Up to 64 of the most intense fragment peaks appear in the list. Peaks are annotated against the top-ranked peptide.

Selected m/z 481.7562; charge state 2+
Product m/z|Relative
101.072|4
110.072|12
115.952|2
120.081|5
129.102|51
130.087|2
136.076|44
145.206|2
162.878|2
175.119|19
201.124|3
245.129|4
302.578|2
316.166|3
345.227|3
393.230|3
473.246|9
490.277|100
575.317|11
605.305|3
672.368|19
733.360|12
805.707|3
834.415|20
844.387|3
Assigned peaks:
175.12: y(1)
393.23: y(3)
490.28: y(4)
605.31: y(5)
733.36: y(6)
834.42: y(7)
473.25: precursor-NH3 2+
245.13: internal PF
316.17: internal PFA
101.07: imm Q
120.08: imm F
Peptide call: KTQDPFAR (prob. 0.99)
Formula: C42H67N13O13
Intensity explained: 53%
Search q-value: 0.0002
Source protein: Small ribosomal subunit protein eS1 (rps1, Q871N9)
Measured neutral mass: 961.498 Da

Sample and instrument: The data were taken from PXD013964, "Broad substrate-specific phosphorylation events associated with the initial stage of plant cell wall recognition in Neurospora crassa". The biological material was derived from Neurospora crassa. Conditions of this sample: strain: FGSC 2489; genotype: wild type; medium: Vogel's salts, pre-grown on 2% sucrose; treatment: D-galacturonic acid + L-rhamnose; dose: 1 mM each; time: 2 minute. The digest was prepared with trypsin. Mass spectrometer used: Q Exactive.